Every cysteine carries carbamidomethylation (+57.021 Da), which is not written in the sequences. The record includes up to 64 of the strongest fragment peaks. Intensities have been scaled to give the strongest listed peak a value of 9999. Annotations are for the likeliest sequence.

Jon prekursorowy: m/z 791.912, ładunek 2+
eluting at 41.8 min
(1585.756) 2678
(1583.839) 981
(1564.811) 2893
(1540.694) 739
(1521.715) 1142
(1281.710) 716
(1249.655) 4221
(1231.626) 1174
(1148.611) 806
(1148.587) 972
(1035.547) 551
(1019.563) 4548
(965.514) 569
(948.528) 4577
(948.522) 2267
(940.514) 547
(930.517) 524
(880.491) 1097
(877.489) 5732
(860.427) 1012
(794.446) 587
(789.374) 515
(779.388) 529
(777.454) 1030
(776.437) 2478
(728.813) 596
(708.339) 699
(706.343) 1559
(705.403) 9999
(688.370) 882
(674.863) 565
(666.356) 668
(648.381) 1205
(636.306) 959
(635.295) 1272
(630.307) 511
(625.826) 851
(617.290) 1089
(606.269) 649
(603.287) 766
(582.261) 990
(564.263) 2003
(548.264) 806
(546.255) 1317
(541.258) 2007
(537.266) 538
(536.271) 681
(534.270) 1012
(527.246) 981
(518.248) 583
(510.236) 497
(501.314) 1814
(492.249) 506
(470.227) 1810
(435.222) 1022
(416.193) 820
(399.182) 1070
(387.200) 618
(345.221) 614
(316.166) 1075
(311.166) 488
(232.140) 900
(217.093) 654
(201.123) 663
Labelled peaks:
ion	m/z
y2	232.140
y3	345.221
y5	501.314
y6	648.381
y7	705.403
y8	776.437
y9	877.489
y10	948.528
y11	1019.563
y12	1148.611
y13	1249.655
y14²⁺	674.863
b4	435.222
b5	564.263
b6	635.295
b7	706.343
y7-NH3	688.370
y10-H2O	930.517
y13-H2O	1231.626
y14-NH3²⁺	666.356
b2-H2O	217.093
b3-H2O	316.166
b5-H2O	546.255
b6-H2O	617.290
b8-H2O	789.374
b9-H2O	860.427
a5	536.271
int(VT)	201.123
Proposed peptide: FSVTEAATAGFGVIGR, probability 99%
Molecular formula: C71H111N19O22
Explained intensity: 60%
Cleavages seen: 12 of 15
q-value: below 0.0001
Organism: Caulobacter vibrioides
Precursor neutral mass: 1581.809 Da
Order not fixed by the main ion series: F1-S2, G12-V13, G15-R16

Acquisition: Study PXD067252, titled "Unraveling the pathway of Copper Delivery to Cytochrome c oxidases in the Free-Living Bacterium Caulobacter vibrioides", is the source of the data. Origin (species): Caulobacter vibrioides NA1000. Experimental condition: strain: NA1000; material: whole cells. Protease: trypsin. Run on timsTOF Pro.